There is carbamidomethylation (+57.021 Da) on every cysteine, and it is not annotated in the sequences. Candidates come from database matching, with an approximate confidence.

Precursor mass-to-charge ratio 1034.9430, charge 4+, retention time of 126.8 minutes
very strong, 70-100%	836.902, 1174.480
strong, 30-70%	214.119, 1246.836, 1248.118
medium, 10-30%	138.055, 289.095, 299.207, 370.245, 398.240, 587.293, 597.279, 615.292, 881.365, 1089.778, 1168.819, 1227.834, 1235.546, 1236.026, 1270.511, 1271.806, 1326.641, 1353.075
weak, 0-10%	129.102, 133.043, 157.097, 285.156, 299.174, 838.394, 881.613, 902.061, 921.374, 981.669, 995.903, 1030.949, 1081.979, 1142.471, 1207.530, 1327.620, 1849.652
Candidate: GVGLAGCPSACQCNPHGSYGGTCDPATGQCSCRPGVGGLR picked at isotope +1
Confidence in the match: weak
Other contenders: GVGLAGCPSACQCN[Deamidated]PHGSYGGTCDPATGQCSCRPGVGGLR (very weak); GVGLAGCPSACQ[Deamidated]CNPHGSYGGTCDPATGQCSCRPGVGGLR (very weak)
Organism: Homo sapiens; Observed mass: 4135.743 Da (M+1 peak)
Peak assignments (best match): 836.902 is y_16++, 1174.480 is y_33+++, 214.119 is b_3, 1246.836 is y_35+++, 370.245 is a_5, 1235.546 is y_24++, 587.293 is a_7, 1270.511 is y_36+++, 1227.834 is y_34+++, 597.279 is b_7-H2O, 615.292 is b_7, 289.095 is int CQ, 398.240 is b_5, 129.102 is a_2, 157.097 is b_2, 1081.979 is y_21++, 902.061 is y_26+++, 133.043 is immonium C(cam)

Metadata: The sample was obtained from Homo sapiens. Cleaved with trypsin. Note that fragmentation was by HCD.